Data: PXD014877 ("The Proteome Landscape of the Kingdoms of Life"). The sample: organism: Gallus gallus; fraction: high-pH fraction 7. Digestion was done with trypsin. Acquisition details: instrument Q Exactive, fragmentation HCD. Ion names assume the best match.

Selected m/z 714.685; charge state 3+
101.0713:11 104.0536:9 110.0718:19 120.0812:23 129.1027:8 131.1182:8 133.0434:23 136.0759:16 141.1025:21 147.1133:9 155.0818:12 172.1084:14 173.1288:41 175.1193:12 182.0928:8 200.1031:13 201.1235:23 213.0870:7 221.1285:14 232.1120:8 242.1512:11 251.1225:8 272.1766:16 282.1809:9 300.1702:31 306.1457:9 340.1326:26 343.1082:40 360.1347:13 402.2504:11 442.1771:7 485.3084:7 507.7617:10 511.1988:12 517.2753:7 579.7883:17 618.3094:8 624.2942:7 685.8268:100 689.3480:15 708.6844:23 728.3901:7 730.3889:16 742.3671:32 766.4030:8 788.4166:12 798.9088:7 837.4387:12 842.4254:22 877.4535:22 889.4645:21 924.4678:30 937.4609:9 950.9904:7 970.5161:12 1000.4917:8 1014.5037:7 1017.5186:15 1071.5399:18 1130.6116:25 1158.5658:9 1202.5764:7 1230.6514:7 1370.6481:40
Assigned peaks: 101.0713: a1, 110.0718: imm. H, 120.0812: imm. F, 133.0434: imm. C(cam), 172.1084: a2, 173.1288: int SI-CO, 175.1193: y1, 182.0928: b2-H2O, 200.1031: b2, 201.1235: int SI, 213.0870: int PD, 343.1082: b3-NH3, 360.1347: b3, 402.2504: y3, 442.1771: b4-NH3, 507.7617: y8^2, 517.2753: y4, 579.7883: y10^2, 624.2942: b12-H2O^2, 685.8268: y12^2, 708.6844: precursor-H2O^3, 730.3889: y6, 742.3671: y13^2, 798.9088: y14^2, 842.4254: y15^2, 877.4535: y7, 1014.5037: y8, 1071.5399: y9, 1158.5658: y10, 1370.6481: y12
Likeliest peptide: QAC(cam)VSILPDSGHFNVDNIR
Match confidence: secure
Modifications: carbamidomethylation on C3 | Theoretical neutral mass: 2141.0324 Da | Share of listed intensity explained: 58% | Backbone bonds with an ion: 14 of 18 | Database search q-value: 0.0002 | Taxon: Gallus gallus | Neutral mass: 2141.033 Da | Termini: one end was not made by the enzyme | Order not shown by the fragments: Q1-A2, P8-D9, N14-V15, N17-I18